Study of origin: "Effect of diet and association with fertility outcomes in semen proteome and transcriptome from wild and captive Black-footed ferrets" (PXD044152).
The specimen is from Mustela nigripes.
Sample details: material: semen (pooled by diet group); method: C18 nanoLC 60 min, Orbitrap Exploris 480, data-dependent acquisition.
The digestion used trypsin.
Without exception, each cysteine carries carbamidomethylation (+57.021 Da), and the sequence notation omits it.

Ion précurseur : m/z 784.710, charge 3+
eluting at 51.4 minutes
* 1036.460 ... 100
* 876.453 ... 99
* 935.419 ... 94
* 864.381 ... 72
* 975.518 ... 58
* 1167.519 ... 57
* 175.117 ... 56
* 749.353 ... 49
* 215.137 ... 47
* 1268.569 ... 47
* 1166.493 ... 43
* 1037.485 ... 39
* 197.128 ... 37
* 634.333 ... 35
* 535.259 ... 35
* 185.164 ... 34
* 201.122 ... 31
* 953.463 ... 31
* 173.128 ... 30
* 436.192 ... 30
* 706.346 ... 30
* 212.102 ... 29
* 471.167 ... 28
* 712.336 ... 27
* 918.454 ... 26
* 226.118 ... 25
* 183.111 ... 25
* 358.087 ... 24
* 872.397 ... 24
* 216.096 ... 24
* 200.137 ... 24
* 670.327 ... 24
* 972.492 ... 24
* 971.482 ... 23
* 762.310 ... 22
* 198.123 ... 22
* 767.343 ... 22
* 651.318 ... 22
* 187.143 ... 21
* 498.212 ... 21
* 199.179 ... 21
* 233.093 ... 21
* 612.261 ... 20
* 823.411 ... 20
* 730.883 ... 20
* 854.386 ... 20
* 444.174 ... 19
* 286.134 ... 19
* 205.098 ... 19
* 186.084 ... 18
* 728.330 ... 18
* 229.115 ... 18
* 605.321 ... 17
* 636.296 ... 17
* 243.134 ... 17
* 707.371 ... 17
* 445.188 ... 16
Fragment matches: 175.117 [y1+] | 205.098 [internal TM-CO] | 215.137 [a2+] | 216.096 [internal TN] | 233.093 [internal TM] | 243.134 [b2+] | 436.192 [y3+] | 535.259 [y4+] | 612.261 [b6-H2O+] | 634.333 [y5+] | 749.353 [y6+] | 854.386 [b8-H2O+] | 864.381 [y7+] | 872.397 [b8+] | 935.419 [y8+] | 953.463 [b9-H2O+] | 971.482 [b9+] | 972.492 [b9+ 13C] | 1036.460 [y9+] | 1167.519 [y10+] | 1268.569 [y11+]
Likeliest peptide: ELTNDGELVLTMTADDVVCTR
Probability: 99%
PTMs: only the fixed ones
Elemental formula: C96H162N26O38S2
Backbone bonds with an ion: 13 of 20
Neutral mass: 2351.108 Da